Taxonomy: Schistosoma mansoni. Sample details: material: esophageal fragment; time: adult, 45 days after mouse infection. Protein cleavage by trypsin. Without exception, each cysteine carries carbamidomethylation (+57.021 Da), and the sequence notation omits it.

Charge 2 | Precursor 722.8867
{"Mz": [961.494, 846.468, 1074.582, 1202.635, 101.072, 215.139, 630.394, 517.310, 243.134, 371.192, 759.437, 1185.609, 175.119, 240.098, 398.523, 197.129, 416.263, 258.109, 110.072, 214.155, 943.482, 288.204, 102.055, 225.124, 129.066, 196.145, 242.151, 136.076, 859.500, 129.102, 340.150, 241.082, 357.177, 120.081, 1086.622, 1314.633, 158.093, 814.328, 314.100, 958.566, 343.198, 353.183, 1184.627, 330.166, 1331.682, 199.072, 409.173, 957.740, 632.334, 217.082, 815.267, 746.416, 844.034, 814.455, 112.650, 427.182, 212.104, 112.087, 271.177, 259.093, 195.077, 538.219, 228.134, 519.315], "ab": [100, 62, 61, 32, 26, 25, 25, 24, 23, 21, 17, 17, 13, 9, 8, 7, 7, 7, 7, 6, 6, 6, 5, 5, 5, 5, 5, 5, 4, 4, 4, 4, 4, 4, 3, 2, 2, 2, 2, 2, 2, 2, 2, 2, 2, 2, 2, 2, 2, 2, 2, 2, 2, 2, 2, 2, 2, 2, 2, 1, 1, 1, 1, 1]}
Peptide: IEQLDSELTQLR
Certainty: high, 99%
Molecular formula: C61H105N17O23
Theoretical neutral mass: 1443.7569 Da
Error: +1.3 ppm
Share of listed intensity explained: 85%
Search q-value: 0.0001
Measured neutral mass: 1443.759 Da
Fragment assignments: y1 at 175.119, y2 at 288.204, y3 at 416.263, y4 at 517.310, y5 at 630.394, y6 at 759.437, y7 at 846.468, y8 at 961.494, y9 at 1074.582, y10 at 1202.635, y11 at 1331.682, b2 at 243.134, b3 at 371.192, y1-NH3 at 158.093, y2-NH3 at 271.177, y8-H2O at 943.482, y10-H2O at 1184.627, y10-NH3 at 1185.609, b2-H2O at 225.124, b3-H2O at 353.183, a2 at 215.139, a3 at 343.198, int(SE-H2O) at 199.072, int(QL-CO) at 214.155, int(SE) at 217.082, int(EQ-H2O) at 240.098, int(QL) at 242.151, int(EQ) at 258.109, int(SEL) at 330.166, int(QLD) at 357.177, imm(Q) at 101.072, imm(E) at 102.055, imm(R-NH3) at 112.087